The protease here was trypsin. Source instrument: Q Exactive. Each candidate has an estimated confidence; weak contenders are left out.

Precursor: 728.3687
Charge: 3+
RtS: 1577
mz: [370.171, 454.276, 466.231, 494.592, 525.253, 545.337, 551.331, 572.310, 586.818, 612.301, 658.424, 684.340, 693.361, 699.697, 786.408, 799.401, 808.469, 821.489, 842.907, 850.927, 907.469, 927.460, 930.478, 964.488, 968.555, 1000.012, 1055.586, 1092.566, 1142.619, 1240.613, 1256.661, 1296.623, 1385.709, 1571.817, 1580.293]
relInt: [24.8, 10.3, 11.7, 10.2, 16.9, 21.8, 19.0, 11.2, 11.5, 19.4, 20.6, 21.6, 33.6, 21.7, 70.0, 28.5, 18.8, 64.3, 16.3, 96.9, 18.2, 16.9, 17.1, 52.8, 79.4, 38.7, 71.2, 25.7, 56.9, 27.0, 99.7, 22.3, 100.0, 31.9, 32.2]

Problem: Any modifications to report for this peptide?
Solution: Negative.

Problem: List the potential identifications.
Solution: SPANLESVENSSFYLRLEK - near certain

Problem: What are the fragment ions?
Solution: 1385.709 y11, 1256.661 y10, 850.927 y14 2+, 968.555 y7, 1055.586 y8, 786.408 y13 2+, 821.489 y6, 1142.619 y9, 964.488 y16 2+, 1000.012 y17 2+, 693.361 y11 2+, 1571.817 y13, 370.171 b4, 545.337 y4, 684.340 y11-H2O 2+, 658.424 y5, 612.301 b6, 907.469 y15 2+, 466.231 b5-NH3

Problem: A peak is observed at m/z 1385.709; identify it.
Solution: m/z 1385.709 represents y11, namely the last 11 residues (ENSSFYLRLEK), charge 1+.

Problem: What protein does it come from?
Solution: Protein EXECUTER 1, chloroplastic (EX1, Q93YW0), residues 434 to 452 (not unique: other genes encoding it, 2).

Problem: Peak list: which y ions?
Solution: y4, y5, y6, y7, y8, y9, y10, y11, y13, y14, y15, y16 and y17.